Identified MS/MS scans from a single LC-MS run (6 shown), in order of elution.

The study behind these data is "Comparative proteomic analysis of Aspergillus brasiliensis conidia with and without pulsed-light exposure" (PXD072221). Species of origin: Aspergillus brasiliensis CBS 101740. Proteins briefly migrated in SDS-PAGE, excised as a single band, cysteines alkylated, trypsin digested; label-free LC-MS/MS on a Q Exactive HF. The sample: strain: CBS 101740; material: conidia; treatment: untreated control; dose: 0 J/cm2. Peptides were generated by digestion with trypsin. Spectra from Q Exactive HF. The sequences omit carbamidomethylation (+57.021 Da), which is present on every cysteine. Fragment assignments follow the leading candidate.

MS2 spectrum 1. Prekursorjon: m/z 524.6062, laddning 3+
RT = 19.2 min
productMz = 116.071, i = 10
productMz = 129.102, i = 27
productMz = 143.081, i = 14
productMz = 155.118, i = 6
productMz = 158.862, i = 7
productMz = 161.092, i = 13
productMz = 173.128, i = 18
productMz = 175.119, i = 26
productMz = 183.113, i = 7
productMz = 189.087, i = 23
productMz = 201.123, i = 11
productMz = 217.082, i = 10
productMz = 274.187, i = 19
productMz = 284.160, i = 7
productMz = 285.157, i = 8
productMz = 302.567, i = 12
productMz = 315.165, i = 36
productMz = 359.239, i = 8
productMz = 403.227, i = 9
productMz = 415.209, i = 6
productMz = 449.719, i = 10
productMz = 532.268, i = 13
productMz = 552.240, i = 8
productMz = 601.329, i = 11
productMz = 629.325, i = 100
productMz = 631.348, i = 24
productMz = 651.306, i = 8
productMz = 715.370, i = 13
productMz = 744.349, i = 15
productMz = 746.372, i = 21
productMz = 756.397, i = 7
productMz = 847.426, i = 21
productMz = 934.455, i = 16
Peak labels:
- y1 +R, 175.119
- y2 +V, 274.187
- y3 +E, 403.227
- y4 +E, 532.268
- y5 +P, 629.325
- y5^2+, 315.165
- y6 +D, 744.349
- b2 +ST, 189.087
- b6, 601.329
- b7 +N, 715.370
- a2, 161.092
- internal-TV-28, 173.128
- internal-TV-18, 183.113
- internal-TV, 201.123
Proposed sequence: STVKGQNLDPEEVR
Chance of being right: 0.99
Modified residues: none
Matched intensity: 58%
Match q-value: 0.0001
Protein match: Xylulose 5-phosphate/Fructose 6-phosphate phosphoketolase N-terminal domain-containing protein (ASPBRDRAFT_137379, A0A1L9U589)

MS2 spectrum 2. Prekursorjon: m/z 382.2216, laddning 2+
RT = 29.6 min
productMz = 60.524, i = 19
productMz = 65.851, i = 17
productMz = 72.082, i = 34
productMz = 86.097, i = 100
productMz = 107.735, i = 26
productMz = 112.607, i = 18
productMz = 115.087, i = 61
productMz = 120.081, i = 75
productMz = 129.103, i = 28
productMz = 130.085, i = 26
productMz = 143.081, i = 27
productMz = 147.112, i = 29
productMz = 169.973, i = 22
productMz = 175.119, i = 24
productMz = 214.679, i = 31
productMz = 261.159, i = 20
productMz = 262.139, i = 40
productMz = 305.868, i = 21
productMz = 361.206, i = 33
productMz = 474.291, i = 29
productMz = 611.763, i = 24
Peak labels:
- y1 +K, 147.112
- y2 +D, 262.139
- y3 +V, 361.206
- y4 +L, 474.291
- b2 +AA, 143.081
- y1-18, 129.103
- y1-17, 130.085
- a2, 115.087
- internal-FL, 261.159
- imm. V, 72.082
- imm. L/I, 86.097
- imm. F, 120.081
Proposed sequence: AAFLVDK
Chance of being right: 0.99
Modified residues: none
Matched intensity: 71%
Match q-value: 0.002
Protein match: Prohibitin (ASPBRDRAFT_47879, A0A1L9U6N9)

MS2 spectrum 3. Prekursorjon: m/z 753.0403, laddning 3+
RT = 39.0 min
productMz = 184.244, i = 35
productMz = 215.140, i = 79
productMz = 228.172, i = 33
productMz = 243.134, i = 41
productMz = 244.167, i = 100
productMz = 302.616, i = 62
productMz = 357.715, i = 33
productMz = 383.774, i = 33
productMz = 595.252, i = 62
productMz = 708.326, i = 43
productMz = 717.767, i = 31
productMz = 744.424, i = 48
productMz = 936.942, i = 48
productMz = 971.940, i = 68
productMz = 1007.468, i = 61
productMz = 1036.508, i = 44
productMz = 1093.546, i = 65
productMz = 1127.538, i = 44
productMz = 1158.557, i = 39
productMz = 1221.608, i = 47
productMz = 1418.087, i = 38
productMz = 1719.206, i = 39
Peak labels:
- y2 +PK, 244.167
- y7, 744.424
- y10 +GYE, 1093.546
- b2 +IE, 243.134
- b6, 708.326
- b9 +VTQ, 1036.508
- b11 +QG, 1221.608
- b18^2+, 1007.468
- a2, 215.140
Proposed sequence: IEDNVHVTQQGYENLTTAPK
Chance of being right: 0.90
Modified residues: none
Matched intensity: 48%
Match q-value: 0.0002
Protein match: Probable Xaa-Pro aminopeptidase PEPP (ASPBRDRAFT_135871, A0A1L9U7G4)

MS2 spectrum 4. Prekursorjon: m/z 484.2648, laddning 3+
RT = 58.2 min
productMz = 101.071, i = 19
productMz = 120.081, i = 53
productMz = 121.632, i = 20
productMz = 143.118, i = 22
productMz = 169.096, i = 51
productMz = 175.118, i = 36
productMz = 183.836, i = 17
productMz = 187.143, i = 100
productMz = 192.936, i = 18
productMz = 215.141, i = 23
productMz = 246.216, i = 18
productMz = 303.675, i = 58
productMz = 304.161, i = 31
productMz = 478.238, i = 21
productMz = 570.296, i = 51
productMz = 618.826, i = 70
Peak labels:
- y1 +R, 175.118
- y5^2+, 303.675
- y8^2+ +SFD, 478.238
- y10^2+ +AI, 570.296
- y11^2+ +P, 618.826
- b2 +TL, 215.141
- a2, 187.143
- internal-PA, 169.096
- imm. F, 120.081
Proposed sequence: TLPAISFDGFARR
Chance of being right: 0.90
Modified residues: none
Matched intensity: 76%
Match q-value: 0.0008
Protein match: Uncharacterized protein (ASPBRDRAFT_193969, A0A1L9UUE7)

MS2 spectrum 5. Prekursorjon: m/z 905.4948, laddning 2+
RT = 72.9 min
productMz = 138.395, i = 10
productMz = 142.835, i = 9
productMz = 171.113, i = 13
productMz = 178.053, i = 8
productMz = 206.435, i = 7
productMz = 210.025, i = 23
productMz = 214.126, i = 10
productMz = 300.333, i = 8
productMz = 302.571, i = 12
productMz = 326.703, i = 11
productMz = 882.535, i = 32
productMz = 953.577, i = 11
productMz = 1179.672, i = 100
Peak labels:
- y8, 882.535
- y9 +A, 953.577
- y11 +PE, 1179.672
- b2 +AV, 171.113
Proposed sequence: AVLDMTPEAPSPVITIR
Chance of being right: 0.90
Modified residues: none
Matched intensity: 61%
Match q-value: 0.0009
Protein match: ATP-dependent 6-phosphofructokinase (ASPBRDRAFT_58280, A0A1L9U9F6)

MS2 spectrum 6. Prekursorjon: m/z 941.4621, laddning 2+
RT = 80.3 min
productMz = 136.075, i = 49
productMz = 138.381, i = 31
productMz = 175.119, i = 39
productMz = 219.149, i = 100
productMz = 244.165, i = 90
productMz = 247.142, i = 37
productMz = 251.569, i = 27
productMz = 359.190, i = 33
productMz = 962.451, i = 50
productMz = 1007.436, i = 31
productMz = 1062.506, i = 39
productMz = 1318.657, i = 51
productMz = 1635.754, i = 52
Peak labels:
- y2 +PK, 244.165
- y3 +D, 359.190
- y8, 962.451
- y12, 1318.657
- y15 +SET, 1635.754
- b2 +FV, 247.142
- a2, 219.149
Proposed sequence: FVSETGSLVEEMLTDPK
Chance of being right: 0.90
Modified residues: none
Matched intensity: 66%
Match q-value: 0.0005
Protein match: Bactericidal permeability-increasing protein (ASPBRDRAFT_136066, A0A1L9U708)